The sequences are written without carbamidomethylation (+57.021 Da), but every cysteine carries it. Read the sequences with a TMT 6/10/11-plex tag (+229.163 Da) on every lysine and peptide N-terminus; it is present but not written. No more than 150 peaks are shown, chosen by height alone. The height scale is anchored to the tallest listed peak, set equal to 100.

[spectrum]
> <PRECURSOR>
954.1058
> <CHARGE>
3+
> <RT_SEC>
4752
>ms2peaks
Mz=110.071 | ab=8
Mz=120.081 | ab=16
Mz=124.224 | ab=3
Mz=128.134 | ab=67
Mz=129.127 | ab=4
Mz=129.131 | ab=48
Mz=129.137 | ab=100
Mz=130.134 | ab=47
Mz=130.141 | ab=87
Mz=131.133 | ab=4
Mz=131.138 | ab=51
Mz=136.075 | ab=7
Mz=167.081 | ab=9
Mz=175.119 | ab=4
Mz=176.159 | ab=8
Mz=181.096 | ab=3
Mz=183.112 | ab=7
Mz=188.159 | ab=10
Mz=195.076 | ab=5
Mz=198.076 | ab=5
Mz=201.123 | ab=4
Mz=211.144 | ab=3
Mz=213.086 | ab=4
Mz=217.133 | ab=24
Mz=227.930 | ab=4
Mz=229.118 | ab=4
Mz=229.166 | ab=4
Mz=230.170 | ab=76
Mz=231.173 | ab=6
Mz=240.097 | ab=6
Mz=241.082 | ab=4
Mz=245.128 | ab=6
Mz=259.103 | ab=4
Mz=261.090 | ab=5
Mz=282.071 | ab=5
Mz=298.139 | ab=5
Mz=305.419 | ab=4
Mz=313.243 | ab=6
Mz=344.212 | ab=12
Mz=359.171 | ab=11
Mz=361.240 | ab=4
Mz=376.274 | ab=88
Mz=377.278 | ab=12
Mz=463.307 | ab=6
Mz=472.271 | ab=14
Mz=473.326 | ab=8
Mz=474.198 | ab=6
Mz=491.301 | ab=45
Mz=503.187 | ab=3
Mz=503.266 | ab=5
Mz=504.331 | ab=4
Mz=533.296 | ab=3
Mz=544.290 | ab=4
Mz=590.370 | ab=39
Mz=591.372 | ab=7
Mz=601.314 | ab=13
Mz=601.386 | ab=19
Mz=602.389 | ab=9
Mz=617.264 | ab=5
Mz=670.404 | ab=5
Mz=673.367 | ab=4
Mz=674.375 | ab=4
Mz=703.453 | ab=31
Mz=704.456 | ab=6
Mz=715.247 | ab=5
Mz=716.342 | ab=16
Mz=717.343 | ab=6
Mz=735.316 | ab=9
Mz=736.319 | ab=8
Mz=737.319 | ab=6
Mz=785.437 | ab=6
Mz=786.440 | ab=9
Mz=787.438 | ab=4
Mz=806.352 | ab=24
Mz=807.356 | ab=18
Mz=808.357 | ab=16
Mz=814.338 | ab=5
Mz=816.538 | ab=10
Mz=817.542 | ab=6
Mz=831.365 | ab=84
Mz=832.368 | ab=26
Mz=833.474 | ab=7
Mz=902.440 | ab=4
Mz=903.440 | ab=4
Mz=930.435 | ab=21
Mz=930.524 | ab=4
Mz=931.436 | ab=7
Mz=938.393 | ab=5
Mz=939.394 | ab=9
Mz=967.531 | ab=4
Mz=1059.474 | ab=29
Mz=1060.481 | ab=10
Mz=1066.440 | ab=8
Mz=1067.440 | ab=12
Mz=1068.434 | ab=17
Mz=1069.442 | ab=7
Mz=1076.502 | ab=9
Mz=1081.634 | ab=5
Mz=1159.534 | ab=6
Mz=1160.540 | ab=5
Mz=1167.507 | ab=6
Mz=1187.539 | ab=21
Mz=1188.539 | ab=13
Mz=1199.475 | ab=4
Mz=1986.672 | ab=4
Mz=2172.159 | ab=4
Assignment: NQEDDVEQPFNDS[Phospho]GCLLVDK (confidence 99%)
Modifications: phosphorylation on S13
Formula: C112[13C]8H189N28[15N]2O46PS
Precursor mass error: -2.9 ppm
Matched intensity: 73%
Bonds covered: 13 of 19
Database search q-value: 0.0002
Protein match: Claspin (CLSPN, Q9HAW4)
Taxon: Homo sapiens
Neutral mass: 2859.296 Da
Stretches of unproven order: P9-C15
Fragment ions:
ion	m/z
imm. F	120.081
reporter	128.134
reporter	129.127
reporter	129.131
reporter	129.137
reporter	130.134
reporter	130.141
reporter	131.133
reporter	131.138
internal VE-28	201.123
internal PF-28	217.133
internal VE	229.118
whole tag	230.170
whole tag iso1	231.173
internal PF	245.128
b1	344.212
internal PFN	359.171
y1	376.274
y1 iso1	377.278
b2	472.271
internal PFND	474.198
y2	491.301
y3	590.370
y3 iso1	591.372
b3	601.314
y4	703.453
y4 iso1	704.456
b4	716.342
b4 iso1	717.343
b5-17	814.338
y5	816.538
y5 iso1	817.542
b5	831.365
b5 iso1	832.368
a6	902.440
a6 iso1	903.440
b6	930.435
b6 iso1	931.436
b7	1059.474
b7 iso1	1060.481
a8	1159.534
a8 iso1	1160.540
b8	1187.539
b8 iso1	1188.539

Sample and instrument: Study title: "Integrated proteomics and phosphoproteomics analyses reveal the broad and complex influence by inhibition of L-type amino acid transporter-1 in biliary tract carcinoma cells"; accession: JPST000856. Sampled organism(s): Homo sapiens. Recorded for this sample: strain: KKU-100; material: biliary tract cancer cells; extract: IMAC phosphopeptide enrichment. enzyme=trypsin. What were the spectra measured on? Q Exactive.